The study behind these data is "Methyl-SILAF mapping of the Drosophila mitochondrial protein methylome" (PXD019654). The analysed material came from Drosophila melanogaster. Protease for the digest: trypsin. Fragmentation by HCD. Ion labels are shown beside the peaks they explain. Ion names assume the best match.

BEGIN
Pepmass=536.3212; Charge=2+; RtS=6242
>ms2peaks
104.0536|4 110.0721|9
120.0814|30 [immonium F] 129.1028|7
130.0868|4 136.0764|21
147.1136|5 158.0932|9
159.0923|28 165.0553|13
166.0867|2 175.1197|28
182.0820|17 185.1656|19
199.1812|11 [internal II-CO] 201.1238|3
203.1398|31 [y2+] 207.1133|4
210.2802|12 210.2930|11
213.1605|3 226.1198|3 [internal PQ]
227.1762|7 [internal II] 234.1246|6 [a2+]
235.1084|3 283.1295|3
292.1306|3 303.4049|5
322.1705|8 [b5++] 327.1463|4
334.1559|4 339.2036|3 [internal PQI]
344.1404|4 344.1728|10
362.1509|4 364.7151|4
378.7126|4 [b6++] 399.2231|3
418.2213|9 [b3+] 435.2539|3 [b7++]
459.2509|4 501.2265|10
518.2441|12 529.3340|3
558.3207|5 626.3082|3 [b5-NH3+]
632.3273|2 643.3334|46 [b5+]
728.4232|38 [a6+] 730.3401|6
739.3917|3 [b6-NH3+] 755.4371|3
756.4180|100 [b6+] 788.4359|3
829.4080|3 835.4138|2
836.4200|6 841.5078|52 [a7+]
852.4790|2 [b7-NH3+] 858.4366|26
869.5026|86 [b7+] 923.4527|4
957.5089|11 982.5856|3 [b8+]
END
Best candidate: NFRPQIIIA
Probability correct: 98%
Modified residues: none | Formula: C50H82N14O12 | Monoisotopic mass: 1070.6237 Da | Precursor error: +3.9 ppm | Matched intensity: 56% | Cleavages seen: 5 of 8 | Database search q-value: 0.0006 | Taxon: Drosophila melanogaster | Precursor neutral mass: 1070.628 Da | Specificity: one end was not made by the enzyme | Residues the ladder does not order: N1-R3, P4-Q5